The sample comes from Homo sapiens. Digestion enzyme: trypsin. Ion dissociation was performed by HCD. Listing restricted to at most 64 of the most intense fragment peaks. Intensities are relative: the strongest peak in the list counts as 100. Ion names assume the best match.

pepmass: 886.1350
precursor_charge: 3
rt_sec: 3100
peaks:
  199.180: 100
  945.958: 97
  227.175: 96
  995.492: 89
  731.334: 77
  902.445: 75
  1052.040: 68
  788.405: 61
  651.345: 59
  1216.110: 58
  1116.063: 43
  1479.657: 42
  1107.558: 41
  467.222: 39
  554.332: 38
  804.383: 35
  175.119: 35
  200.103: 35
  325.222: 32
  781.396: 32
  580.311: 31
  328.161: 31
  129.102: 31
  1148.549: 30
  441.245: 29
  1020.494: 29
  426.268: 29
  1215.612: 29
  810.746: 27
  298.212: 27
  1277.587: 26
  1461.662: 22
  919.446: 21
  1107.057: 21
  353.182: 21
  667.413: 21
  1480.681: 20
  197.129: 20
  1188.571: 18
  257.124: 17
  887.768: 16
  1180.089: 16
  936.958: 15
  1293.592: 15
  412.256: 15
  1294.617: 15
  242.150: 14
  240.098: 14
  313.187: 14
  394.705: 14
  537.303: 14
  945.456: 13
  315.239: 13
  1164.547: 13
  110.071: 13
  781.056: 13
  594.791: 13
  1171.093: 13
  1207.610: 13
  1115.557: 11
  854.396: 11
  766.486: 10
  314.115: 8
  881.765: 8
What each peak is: y1+ +R at 175.119 | y3+ +YE at 467.222 | y4+ +I at 580.311 | y5+ +A at 651.345 | y6+ +H at 788.405 | y6++ at 394.705 | y9+ +QTM[+15.9949] at 1164.547 | y10+ +E at 1293.592 | y11+ +W at 1479.657 | y12++ +K at 804.383 | y14++ +PV at 902.445 | y15++ +S at 945.958 | y16++ +V at 995.492 | y17++ +L at 1052.040 | y18++ +Q at 1116.063 | y19++ +Q at 1180.089 | y20++ +A at 1215.612 | y20+++ at 810.746 | b2+ +LL at 227.175 | b3+ +A at 298.212 | b4+ +Q at 426.268 | b5+ +Q at 554.332 | b6+ +L at 667.413 | b7+ +V at 766.486 | y11-H2O+ at 1461.662 | y11-H2O++ at 731.334 | y15-H2O++ at 936.958 | y18-H2O++ at 1107.057 | y18-NH3++ at 1107.558 | y19-H2O++ at 1171.093 | b5-NH3+ at 537.303 | a2+ at 199.180 | int(PV) at 197.129 | int(AQ) at 200.103 | int(QL) at 242.150 | int(QQ) at 257.124 | int(LAQ) at 313.187 | int(PVK) at 325.222 | int(AQQ) at 328.161 | int(SPVK) at 412.256 | int(LAQQ) at 441.245 | Imm-H at 110.071 | y20++ isotope at 1216.110
Candidate sequences:
- LLAQQLVSPVKWEQTM[+15.9949]HAIYER | 0.70
- LLAQQLVSPVKW[+15.9949]EQTMHAIYER | 0.30
These differ only in where the modification sits.
Organism: Homo sapiens
Neutral mass: 2655.383 Da